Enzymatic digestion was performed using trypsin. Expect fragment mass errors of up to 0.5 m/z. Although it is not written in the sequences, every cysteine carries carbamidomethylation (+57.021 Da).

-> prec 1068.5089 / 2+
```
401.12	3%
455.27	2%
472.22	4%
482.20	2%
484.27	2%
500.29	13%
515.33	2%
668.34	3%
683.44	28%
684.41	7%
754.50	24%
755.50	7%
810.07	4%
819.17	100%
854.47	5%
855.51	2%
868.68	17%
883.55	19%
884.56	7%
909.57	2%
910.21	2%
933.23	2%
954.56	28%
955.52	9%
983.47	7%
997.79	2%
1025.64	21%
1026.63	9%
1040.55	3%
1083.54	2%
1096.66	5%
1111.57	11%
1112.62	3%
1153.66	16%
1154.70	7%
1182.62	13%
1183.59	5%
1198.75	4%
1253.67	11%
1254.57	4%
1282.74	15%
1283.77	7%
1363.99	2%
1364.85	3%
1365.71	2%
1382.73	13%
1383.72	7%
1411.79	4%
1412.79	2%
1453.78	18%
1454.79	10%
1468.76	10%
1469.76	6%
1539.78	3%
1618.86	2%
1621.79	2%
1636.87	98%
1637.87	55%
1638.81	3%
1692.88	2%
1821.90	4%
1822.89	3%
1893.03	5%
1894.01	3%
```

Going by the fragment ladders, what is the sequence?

Taking the precursor at m/z 1068.5089 with its charge of 2+, we get a neutral mass of 2135.003 Da.

y ladder, starting at 19.018 for water plus a proton, read from the C-terminus:
y(n) 515.33: +496.31 = a gap, not read here
y(n) 683.44: +168.11 = a gap (could be A + P, in either order)
y(n) 754.50: +71.06 = A
y(n) 883.55: +129.05 = E
y(n) 954.56: +71.01 = A
y(n) 1025.64: +71.08 = A
y(n) 1096.66: +71.02 = A
y(n) 1153.66: +57.00 = G
y(n) 1282.74: +129.08 = E
y(n) 1411.79: +129.05 = E
y(n) 1468.76: +56.97 = G
y(n) 1539.78: +71.02 = A
y(n) 1636.87: +97.09 = P
Step from the last y ion to MH+: 499.14 = a gap, not read here

The b ions, taken from the N-terminus, build up from a proton (1.007):
b(n) 401.12: +400.11 = a gap, not read here
b(n) 500.29: +99.17 = V
b(n) 668.34: +168.05 = a gap (could be A + P, in either order)
b(n) 854.47: +186.13 = a gap (could be W, or A + D, or E + G, or S + V, in either order)
b(n) 983.47: +129.00 = E
b(n) 1040.55: +57.08 = G
b(n) 1111.57: +71.02 = A
b(n) 1182.62: +71.05 = A
b(n) 1253.67: +71.05 = A
b(n) 1382.73: +129.06 = E
b(n) 1453.78: +71.05 = A
b(n) 1621.79: +168.01 = a gap (could be A + P, in either order)
b(n) 1692.88: +71.09 = A
b(n) 1821.90: +129.02 = E
b(n) 1893.03: +71.13 = A
Last b ion to MH+ minus water: 224.97 = a gap (could be K/Q + P, in either order)

Together the steps give <400.11>VPAGEEGAAAEA<168.01>AEA<224.97>, with each open stretch written as its mass.

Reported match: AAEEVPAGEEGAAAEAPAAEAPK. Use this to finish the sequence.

The gap of 400.11 is AAEE, calculated 400.159.
The gap of 168.01 is PA, calculated 168.090.
The gap of 224.97 is PK, calculated 225.148.
Calculated mass 2135.002 Da; observed 2135.003 Da.

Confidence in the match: 99%
Annotated peaks: 401.12: b4; 472.22: a5; 482.20: b5-H2O; 500.29: b5; 515.33: y5; 668.34: b7; 683.44: y7; 684.41: y7 isotope; 754.50: y8; 755.50: y8 isotope; 810.07: y18-H2O²⁺; 819.17: y18²⁺; 854.47: b9; 855.51: b9 isotope; 868.68: y19²⁺; 883.55: y9; 884.56: y9 isotope; 933.23: y20²⁺; 954.56: y10; 983.47: b10; 997.79: y21²⁺; 1025.64: y11; 1026.63: y11 isotope; 1040.55: b11; 1083.54: a12; 1096.66: y12; 1111.57: b12; 1112.62: b12 isotope; 1153.66: y13; 1182.62: b13; 1183.59: b13 isotope; 1253.67: b14; 1254.57: b14 isotope; 1282.74: y14; 1283.77: y14 isotope; 1382.73: b15; 1383.72: b15 isotope; 1411.79: y15; 1412.79: y15 isotope; 1453.78: b16; 1454.79: b16 isotope; 1468.76: y16; 1469.76: y16 isotope; 1539.78: y17; 1618.86: y18-H2O; 1621.79: b18; 1636.87: y18; 1637.87: y18 isotope; 1692.88: b19; 1821.90: b20; 1822.89: b20 isotope; 1893.03: b21; 1894.01: b21 isotope